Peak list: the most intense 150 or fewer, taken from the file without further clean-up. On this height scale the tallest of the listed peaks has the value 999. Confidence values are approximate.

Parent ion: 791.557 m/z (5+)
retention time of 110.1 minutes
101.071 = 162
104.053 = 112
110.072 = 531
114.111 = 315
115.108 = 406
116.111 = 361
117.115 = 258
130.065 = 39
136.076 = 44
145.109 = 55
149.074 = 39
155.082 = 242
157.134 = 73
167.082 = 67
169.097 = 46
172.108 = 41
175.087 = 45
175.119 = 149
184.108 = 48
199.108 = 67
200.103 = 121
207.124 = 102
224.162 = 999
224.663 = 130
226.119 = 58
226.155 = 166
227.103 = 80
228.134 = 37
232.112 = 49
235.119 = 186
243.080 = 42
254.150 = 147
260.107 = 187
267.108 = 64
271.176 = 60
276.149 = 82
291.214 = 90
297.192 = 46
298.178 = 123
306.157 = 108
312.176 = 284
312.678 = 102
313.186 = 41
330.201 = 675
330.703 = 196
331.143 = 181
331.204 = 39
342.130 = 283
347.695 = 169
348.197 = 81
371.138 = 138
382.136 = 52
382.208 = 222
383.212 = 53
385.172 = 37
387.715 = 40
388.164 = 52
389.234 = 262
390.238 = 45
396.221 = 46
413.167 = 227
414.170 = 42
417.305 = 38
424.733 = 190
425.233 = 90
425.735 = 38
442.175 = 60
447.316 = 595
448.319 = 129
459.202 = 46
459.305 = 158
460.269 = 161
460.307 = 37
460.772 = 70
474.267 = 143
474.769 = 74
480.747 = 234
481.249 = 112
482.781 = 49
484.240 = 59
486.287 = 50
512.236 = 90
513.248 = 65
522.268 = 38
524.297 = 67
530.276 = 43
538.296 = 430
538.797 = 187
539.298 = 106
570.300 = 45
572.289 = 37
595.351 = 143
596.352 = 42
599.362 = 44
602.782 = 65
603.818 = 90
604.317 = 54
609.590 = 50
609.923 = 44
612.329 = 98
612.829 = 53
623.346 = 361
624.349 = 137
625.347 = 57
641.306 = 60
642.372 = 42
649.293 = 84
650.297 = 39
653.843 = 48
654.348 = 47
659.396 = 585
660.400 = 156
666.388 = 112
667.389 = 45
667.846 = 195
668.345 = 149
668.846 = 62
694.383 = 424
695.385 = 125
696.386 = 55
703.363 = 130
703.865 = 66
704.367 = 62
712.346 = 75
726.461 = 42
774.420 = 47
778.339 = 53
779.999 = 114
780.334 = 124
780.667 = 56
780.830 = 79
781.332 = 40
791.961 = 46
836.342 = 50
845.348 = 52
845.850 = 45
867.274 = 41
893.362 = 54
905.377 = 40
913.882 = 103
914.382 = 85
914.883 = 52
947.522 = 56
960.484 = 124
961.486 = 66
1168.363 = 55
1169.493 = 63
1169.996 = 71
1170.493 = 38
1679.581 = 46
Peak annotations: 175.119: y1; 447.316: y2; 224.162: y2++; 659.396: y4; 330.201: y4++; 774.420: y5; 387.715: y5++; 960.484: y7; 480.747: y7++; 602.782: y9++; 276.149: b1; 389.234: b2; 486.287: b3; 623.346: b4; 312.176: b4++; 694.383: b5; 347.695: b5++; 396.221: b6++; 424.733: b7++; 947.522: b8; 474.267: b8++; 538.296: b9++; 603.818: b10++; 667.846: b11++; 703.363: b12++; 642.372: y4-NH3; 845.348: y14-H3PO4++; 913.882: y15-H3PO4++; 1169.493: y20-H3PO4++; 595.351: a4; 666.388: a5; 155.082: PG internal; 169.097: AP internal; 172.108: QA-CO internal; 199.108: PE-CO internal; 200.103: QA internal; 207.124: PH-CO internal; 226.119: APG internal; 227.103: PE internal; 228.134: VQ internal; 232.112: QM-CO internal; 235.119: PH internal; 254.150: PGV internal; 260.107: QM internal; 267.108: HE internal; 306.157: PHA internal; 313.186: QAI internal; 331.143: MQA internal; 342.130: PED internal; 382.136: HED internal; 382.208: PGVQ internal; 388.164: QMQ internal; 413.167: PEDA internal; 459.202: QMQA internal; 512.236: PEDAV internal; 513.248: PGVQM internal; 641.306: PGVQMQ internal; 649.293: PEDAVH internal; 101.071: imm(Q); 104.053: imm(M); 110.072: imm(H); 145.109: whole tag; 114.111: reporter; 115.108: reporter; 116.111: reporter; 117.115: reporter; 224.663: y2++ M+1; 312.678: b4++ M+1; 330.703: y4++ M+1; 331.204: y4++ M+2; 348.197: b5++ M+1; 383.212: PGVQ internal M+1; 390.238: b2 M+1; 414.170: PEDA internal M+1; 425.233: b7++ M+1; 425.735: b7++ M+2; 448.319: y2 M+1; 474.769: b8++ M+1; 481.249: y7++ M+1; 538.797: b9++ M+1; 539.298: b9++ M+2; 596.352: a4 M+1; 604.317: b10++ M+1; 624.349: b4 M+1; 625.347: b4 M+2; 650.297: PEDAVH internal M+1; 660.400: y4 M+1; 667.389: a5 M+1; 668.345: b11++ M+1; 668.846: b11++ M+2; 695.385: b5 M+1; 696.386: b5 M+2; 703.865: b12++ M+1; 704.367: b12++ M+2; 845.850: y14-H3PO4++ M+1; 914.382: y15-H3PO4++ M+1; 914.883: y15-H3PO4++ M+2; 961.486: y7 M+1; 1169.996: y20-H3PO4++ M+1; 1170.493: y20-H3PO4++ M+2
Candidate peptides:
* [iTRAQ4plex]-MLPHAPGVQMQAIPEDAVHEDS[Phospho]GDEDGEDPDK[iTRAQ4plex]R (high)
Intensity explained: 82%
Species: Mus musculus
Precursor neutral mass: 3952.749 Da

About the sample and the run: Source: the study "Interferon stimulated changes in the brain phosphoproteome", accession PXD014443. Sample from Mus musculus. The sample: material: primary astrocytes; extract: singly phosphorylated peptides; fraction: 2. Cleavage enzyme: trypsin. The measurements were made on Q Exactive.